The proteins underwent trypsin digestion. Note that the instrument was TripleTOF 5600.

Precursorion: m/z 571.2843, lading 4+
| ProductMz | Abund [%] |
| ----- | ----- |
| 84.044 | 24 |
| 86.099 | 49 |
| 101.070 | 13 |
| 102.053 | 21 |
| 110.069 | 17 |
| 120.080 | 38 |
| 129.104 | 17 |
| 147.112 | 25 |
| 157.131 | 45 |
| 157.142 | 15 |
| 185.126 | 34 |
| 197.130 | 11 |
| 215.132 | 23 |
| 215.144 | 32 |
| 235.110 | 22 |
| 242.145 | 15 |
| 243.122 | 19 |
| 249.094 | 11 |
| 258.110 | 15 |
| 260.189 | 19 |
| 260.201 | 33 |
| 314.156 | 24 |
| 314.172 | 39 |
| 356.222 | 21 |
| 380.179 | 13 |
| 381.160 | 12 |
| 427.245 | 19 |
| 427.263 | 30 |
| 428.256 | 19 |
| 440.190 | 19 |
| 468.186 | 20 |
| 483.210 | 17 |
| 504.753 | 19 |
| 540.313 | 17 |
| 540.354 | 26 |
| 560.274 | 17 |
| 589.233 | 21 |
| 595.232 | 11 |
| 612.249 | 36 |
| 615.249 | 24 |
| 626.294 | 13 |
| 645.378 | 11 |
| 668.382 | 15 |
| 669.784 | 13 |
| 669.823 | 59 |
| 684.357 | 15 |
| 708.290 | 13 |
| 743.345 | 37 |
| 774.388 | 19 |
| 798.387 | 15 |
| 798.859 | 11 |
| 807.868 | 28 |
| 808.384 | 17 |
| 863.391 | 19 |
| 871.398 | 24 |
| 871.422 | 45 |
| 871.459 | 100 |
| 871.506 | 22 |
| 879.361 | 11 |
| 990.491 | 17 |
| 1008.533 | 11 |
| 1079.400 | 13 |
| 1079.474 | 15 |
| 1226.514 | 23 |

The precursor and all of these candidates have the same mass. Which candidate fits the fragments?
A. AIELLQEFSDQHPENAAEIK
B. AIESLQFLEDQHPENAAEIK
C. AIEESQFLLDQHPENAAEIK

A
How many b and y ions match? 12 for A, 8 for B and 8 for C.

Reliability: 0.99
Ion assignments: 84.044 imm E-H2O; 86.099 imm L/I; 101.070 imm Q; 102.053 imm E; 110.069 imm H; 120.080 imm F; 147.112 y1; 157.131 a2; 185.126 b2; 260.201 y2; 314.172 b3; 427.263 b4; 504.753 y9++; 560.274 y10-NH3++; 626.294 y11++; 668.382 b6; 669.823 y12++; 743.345 y13++; 774.388 y7; 798.859 y14-H2O++; 807.868 y14++; 863.391 y15-NH3++; 871.459 y8; 990.491 y9-H2O